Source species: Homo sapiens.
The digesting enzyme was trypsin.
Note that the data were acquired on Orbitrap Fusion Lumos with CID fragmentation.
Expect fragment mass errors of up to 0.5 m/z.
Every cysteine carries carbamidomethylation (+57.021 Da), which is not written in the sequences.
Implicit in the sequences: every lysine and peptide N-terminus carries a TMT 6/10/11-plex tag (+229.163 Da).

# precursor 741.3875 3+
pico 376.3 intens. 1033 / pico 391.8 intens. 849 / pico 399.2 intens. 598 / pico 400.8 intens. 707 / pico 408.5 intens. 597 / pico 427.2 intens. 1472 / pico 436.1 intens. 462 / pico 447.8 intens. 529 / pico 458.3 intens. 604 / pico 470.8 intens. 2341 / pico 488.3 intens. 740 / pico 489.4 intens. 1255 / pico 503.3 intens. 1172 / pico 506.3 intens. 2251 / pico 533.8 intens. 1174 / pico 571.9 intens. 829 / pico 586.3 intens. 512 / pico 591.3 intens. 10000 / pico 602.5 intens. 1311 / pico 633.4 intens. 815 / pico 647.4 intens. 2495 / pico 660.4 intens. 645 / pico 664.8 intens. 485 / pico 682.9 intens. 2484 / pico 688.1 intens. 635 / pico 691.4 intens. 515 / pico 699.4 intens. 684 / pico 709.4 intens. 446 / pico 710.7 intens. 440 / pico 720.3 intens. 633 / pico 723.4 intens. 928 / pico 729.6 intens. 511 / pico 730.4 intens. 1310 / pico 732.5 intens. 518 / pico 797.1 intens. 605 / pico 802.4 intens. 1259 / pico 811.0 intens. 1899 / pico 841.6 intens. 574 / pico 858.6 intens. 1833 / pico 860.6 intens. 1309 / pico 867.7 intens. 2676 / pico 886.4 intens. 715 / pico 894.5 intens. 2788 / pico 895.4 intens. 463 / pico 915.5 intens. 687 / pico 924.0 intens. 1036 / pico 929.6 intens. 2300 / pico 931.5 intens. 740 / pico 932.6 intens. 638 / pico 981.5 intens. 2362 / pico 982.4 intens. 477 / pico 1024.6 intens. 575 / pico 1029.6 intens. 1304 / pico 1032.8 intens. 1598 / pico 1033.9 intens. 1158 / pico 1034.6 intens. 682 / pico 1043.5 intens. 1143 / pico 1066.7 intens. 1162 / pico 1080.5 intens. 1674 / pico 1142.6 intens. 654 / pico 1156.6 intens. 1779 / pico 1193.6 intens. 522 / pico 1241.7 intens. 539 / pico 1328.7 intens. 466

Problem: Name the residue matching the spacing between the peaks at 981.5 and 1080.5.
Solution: Observed 99.0, residue mass 99.1, matched to valine (V).

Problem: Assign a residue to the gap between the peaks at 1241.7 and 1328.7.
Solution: The residue matching the gap of 87.0 is serine (S), residue mass 87.0.

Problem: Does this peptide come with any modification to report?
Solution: No, none to report.

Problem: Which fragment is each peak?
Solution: 488.3 y4, 660.4 y6 +GD, 399.2 y7++ +H, 894.5 y8 +P, 447.8 y8++, 981.5 y9 +S, 1080.5 y10 +V, 1193.6 y11 +I, 931.5 y18++, 458.3 b2 +MP, 586.3 b3 +Q, 699.4 b4 +L, 1029.6 b8, 1142.6 b9 +I, 571.9 b9++, 1241.7 b10 +V, 1328.7 b11 +S, 664.8 b11++, 1024.6 b18++, 895.4 y8 isotope, 982.4 y9 isotope

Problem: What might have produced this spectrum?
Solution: MPQLTASAIVSPHGDESPR, very high

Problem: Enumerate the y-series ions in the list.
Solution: y4, y6, y7, y8, y9, y10, y11 and y18.

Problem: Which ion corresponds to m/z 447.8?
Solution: Assignment for m/z 447.8: y8++, i.e. the last 8 residues (PHGDESPR), charge 2+.

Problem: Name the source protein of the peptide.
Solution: TAF6-like RNA polymerase II p300/CBP-associated factor-associated factor 65 kDa subunit 6L (TAF6L, Q9Y6J9), residues 485 to 503.

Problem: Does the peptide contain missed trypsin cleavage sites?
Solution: No missed sites.